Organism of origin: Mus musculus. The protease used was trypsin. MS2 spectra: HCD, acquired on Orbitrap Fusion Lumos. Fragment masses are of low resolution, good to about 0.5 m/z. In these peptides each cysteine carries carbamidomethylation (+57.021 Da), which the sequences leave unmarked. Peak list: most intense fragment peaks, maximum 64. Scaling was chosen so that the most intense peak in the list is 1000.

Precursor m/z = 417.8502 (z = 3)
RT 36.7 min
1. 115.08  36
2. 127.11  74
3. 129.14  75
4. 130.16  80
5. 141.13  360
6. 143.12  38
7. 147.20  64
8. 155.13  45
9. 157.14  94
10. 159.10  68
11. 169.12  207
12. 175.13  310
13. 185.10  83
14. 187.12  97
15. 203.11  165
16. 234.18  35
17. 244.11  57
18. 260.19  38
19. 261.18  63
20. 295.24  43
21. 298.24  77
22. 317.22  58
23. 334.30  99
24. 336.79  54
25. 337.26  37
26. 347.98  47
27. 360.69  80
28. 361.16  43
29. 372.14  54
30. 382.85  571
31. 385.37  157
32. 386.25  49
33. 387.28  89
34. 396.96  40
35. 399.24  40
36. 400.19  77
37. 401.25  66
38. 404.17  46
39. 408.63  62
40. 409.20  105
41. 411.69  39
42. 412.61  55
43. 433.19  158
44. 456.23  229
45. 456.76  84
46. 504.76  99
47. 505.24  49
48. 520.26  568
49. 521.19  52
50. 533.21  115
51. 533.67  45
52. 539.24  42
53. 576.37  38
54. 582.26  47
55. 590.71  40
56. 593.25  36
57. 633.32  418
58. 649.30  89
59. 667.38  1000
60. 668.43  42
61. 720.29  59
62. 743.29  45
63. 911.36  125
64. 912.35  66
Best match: ADGPPASHDGGDR, confident, 99%
Modified residues: none; Chemical formula: C49H74N18O21; Monoisotopic mass: 1250.5276 Da; Share of listed intensity explained: 24%; Protein's organism: Mus musculus; Precursor neutral mass: 1250.529 Da
Peaks accounted for:
1. 115.08  36 "n/a"
2. 127.11  74 "n/a"
3. 129.14  75 "n/a"
4. 130.16  80 "n/a"
5. 141.13  360 "n/a"
6. 143.12  38 "n/a"
7. 147.20  64 "n/a"
8. 155.13  45 "n/a"
9. 157.14  94 "y(1)-H2O"
10. 159.10  68 "a(2)"
11. 169.12  207 "b(2)-H2O"
12. 175.13  310 "y(1)"
13. 185.10  83 "n/a"
14. 187.12  97 "b(2)"
15. 203.11  165 "n/a"
16. 234.18  35 "n/a"
17. 244.11  57 "b(3)"
18. 260.19  38 "n/a"
19. 261.18  63 "n/a"
20. 295.24  43 "n/a"
21. 298.24  77 "n/a"
22. 317.22  58 "n/a"
23. 334.30  99 "n/a"
24. 336.79  54 "n/a"
25. 337.26  37 "n/a"
26. 347.98  47 "n/a"
27. 360.69  80 "n/a"
28. 361.16  43 "n/a"
29. 372.14  54 "y(7)²⁺"
30. 382.85  571 "n/a"
31. 385.37  157 "n/a"
32. 386.25  49 "n/a"
33. 387.28  89 "y(4)-NH3"
34. 396.96  40 "n/a"
35. 399.24  40 "n/a"
36. 400.19  77 "n/a"
37. 401.25  66 "n/a"
38. 404.17  46 "y(4)"
39. 408.63  62 "n/a"
40. 409.20  105 "n/a"
41. 411.69  39 "n/a"
42. 412.61  55 "n/a"
43. 433.19  158 "n/a"
44. 456.23  229 "y(9)²⁺"
45. 456.76  84 "n/a"
46. 504.76  99 "y(10)²⁺"
47. 505.24  49 "n/a"
48. 520.26  568 "n/a"
49. 521.19  52 "n/a"
50. 533.21  115 "y(11)²⁺"
51. 533.67  45 "n/a"
52. 539.24  42 "b(12)²⁺"
53. 576.37  38 "n/a"
54. 582.26  47 "n/a"
55. 590.71  40 "y(12)²⁺"
56. 593.25  36 "n/a"
57. 633.32  418 "n/a"
58. 649.30  89 "n/a"
59. 667.38  1000 "n/a"
60. 668.43  42 "n/a"
61. 720.29  59 "n/a"
62. 743.29  45 "y(7)"
63. 911.36  125 "y(9)"
64. 912.35  66 "y(9) 13C"